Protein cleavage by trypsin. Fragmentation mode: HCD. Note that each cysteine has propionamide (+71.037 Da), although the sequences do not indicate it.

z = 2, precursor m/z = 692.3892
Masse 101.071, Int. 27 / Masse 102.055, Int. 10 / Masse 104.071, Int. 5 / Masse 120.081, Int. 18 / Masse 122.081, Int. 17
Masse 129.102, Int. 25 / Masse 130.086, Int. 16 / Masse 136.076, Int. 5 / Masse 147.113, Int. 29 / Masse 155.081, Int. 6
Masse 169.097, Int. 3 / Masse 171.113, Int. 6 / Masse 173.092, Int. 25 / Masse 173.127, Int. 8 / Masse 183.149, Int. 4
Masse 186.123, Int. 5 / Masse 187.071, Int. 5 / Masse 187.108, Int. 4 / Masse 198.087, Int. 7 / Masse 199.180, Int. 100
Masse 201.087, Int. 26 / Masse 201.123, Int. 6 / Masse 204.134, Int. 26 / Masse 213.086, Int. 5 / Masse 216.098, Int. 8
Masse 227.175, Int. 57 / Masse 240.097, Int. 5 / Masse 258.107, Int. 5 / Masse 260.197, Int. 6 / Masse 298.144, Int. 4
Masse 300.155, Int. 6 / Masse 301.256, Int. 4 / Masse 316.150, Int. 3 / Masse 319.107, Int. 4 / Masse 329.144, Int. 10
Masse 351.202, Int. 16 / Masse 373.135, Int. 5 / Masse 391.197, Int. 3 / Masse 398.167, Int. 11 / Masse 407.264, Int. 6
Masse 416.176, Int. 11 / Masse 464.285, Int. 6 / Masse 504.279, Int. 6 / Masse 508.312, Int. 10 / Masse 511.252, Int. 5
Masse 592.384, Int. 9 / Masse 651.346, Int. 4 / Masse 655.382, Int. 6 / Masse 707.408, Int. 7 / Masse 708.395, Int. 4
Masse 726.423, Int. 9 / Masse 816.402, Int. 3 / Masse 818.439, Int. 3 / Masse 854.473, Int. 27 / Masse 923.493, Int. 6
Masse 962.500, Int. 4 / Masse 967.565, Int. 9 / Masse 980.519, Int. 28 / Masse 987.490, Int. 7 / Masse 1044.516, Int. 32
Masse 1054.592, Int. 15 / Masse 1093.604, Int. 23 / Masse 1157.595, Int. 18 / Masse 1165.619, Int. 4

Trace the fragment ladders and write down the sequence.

Taking the precursor at m/z 692.3892 with its charge of 2+, we get a neutral mass of 1382.764 Da.

The y series is read from the C-terminus and starts from water plus a proton (19.018):
y1 147.113: +128.095 = K
y2 260.197: +113.084 = L/I
y3 407.264: +147.067 = F
y4 508.312: +101.048 = T
y5 655.382: +147.070 = F
y6 726.423: +71.041 = A
y(n) 987.490: +261.067 = perhaps C(+71.04) + S, or M(+15.99) + N (order unknown)
y(n) 1044.516: +57.026 = G
y(n) 1157.595: +113.079 = L/I
Final y -> MH+: 226.18 = possibly L/I + L/I

What the steps support is [226.18]LG[261.067]AFTFLK; they leave the rest open. Each L may be isoleucine.

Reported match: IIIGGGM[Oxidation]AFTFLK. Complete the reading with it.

II accounts for the 226.18 gap (calc. 226.168).
GGM[Oxidation] accounts for the 261.067 gap (calc. 261.078).
Calculated mass 1382.763 Da; observed 1382.764 Da.

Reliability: 99%
Peak annotations:
120.081,F immonium
129.102,y1-18
130.086,y1-17
147.113,y1
199.180,a2
227.175,b2
260.197,y2
319.107,GGGM[Oxidation] internal
407.264,y3
508.312,y4
655.382,y5
708.395,y6-18
726.423,y6
923.493,y9-64
980.519,y10-64
987.490,y9
1044.516,y10
1093.604,y11-64
1157.595,y11